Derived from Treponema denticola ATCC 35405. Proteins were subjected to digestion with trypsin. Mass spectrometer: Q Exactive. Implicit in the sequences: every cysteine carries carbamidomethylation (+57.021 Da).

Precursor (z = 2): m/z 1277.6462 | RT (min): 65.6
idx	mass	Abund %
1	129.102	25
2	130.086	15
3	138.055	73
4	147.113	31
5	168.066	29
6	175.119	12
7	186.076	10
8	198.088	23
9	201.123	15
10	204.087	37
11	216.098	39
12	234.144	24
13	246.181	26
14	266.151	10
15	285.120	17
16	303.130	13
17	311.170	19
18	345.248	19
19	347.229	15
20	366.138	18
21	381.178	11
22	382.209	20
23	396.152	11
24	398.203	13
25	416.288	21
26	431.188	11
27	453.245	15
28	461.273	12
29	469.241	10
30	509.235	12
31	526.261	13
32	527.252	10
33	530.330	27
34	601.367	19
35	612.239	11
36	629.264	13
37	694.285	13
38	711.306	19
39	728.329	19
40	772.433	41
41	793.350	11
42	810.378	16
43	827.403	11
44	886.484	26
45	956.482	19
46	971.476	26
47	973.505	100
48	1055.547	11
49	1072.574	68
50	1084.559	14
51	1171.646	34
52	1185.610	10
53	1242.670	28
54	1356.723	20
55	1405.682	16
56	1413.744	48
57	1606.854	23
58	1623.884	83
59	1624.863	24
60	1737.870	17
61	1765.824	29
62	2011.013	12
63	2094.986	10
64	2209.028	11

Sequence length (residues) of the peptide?
27 residues in total.

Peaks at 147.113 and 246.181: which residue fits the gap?
For a gap of 99.068, the match is valine (V), with residue mass 99.068.

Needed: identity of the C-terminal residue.
That is lysine (K).

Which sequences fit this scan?
  GASQSLADSNPLGNAVVSNGNANAVVK (0.98)

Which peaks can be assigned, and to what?
m/z 973.505: y(10)
m/z 1623.884: y(17)
m/z 1072.574: y(11)
m/z 1413.744: y(15)
m/z 772.433: y(8)
m/z 216.098: b(3)
m/z 1171.646: y(12)
m/z 147.113: y(1)
m/z 1765.824: b(19)-NH3
m/z 1242.670: y(13)
m/z 530.330: y(5)
m/z 246.181: y(2)
m/z 129.102: y(1)-H2O
m/z 198.088: b(3)-H2O
m/z 1606.854: y(17)-NH3
m/z 416.288: y(4)
m/z 382.209: int. NPLG
m/z 1356.723: y(14)
m/z 601.367: y(6)
m/z 345.248: y(3)
m/z 956.482: y(10)-NH3
m/z 285.120: int. SQS-H2O
m/z 201.123: int. SL
m/z 130.086: y(1)-NH3
m/z 453.245: int. PLGNA
m/z 526.261: b(6)-H2O
m/z 303.130: int. SQS
m/z 2011.013: y(21)
m/z 431.188: b(5)
m/z 1055.547: y(11)-NH3
m/z 527.252: b(6)-NH3

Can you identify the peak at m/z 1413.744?
mz=1413.744; ion=y(15); description=the last 15 residues (GNAVVSNGNANAVVK), charge 1+

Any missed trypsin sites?
Count: 0.

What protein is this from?
Glycine reductase complex proprotein GrdE2 (grdE-2, Q73KU7), residues 348 to 374.

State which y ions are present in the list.
y1, y2, y3, y4, y5, y6, y8, y10, y11, y12, y13, y14, y15, y17 and y21.